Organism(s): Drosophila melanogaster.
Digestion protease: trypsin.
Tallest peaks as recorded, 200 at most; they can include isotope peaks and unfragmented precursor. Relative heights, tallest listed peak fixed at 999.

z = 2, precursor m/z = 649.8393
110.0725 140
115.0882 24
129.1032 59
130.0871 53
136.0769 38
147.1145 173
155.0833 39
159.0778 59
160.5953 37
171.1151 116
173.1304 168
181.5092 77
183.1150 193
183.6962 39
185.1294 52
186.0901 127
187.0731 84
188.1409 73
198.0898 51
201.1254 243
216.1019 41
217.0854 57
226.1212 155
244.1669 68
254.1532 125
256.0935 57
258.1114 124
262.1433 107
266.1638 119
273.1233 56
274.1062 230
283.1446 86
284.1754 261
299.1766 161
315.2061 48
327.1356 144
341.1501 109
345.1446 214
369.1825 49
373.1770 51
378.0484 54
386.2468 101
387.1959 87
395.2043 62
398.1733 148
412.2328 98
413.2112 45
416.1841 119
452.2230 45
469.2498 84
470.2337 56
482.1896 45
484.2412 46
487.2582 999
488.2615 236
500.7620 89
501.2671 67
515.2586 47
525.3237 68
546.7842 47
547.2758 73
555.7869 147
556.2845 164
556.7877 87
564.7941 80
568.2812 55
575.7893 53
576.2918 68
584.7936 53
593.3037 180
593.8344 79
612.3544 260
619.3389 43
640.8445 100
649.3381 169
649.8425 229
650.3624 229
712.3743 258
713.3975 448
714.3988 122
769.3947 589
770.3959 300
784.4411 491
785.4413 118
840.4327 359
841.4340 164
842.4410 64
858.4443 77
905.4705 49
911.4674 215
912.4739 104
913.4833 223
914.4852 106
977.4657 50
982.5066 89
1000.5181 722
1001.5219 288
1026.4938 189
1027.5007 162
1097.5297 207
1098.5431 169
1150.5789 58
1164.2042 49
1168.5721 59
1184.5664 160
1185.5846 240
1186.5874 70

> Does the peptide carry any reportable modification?
The answer is no.

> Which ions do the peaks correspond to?
110.0725 imm H
129.1032 y1-H2O
130.0871 y1-NH3
147.1145 y1
171.1151 b2
266.1638 y2-H2O
273.1233 int. GQS
284.1754 y2
299.1766 b3
327.1356 int. QSE-H2O
345.1446 int. QSE
369.1825 b4-NH3
395.2043 y3-NH3
412.2328 y3
416.1841 int. QSEA
500.7620 y9 2+
501.2671 y9 2+ isotope
525.3237 y4
555.7869 y10-H2O 2+
556.2845 y10-NH3 2+
556.7877 y10-NH3 2+ isotope
564.7941 y10 2+
568.2812 b6-H2O
584.7936 y11-NH3 2+
593.3037 y11 2+
612.3544 y5
640.8445 p-H2O 2+
649.8425 p 2+
713.3975 y6
714.3988 y6 isotope
784.4411 y7
785.4413 y7 isotope
913.4833 y8
914.4852 y8 isotope
982.5066 y9-H2O
1000.5181 y9
1001.5219 y9 isotope
1168.5721 y11-NH3

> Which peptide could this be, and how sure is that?
1. LGQSEATSLQHK - 99%

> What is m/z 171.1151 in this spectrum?
Assignment for m/z 171.1151: b2, i.e. the first 2 residues (LG), charge 1+.

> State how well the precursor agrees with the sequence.
Expected m/z 649.8386; deviation +1.1 ppm.

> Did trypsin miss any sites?
None.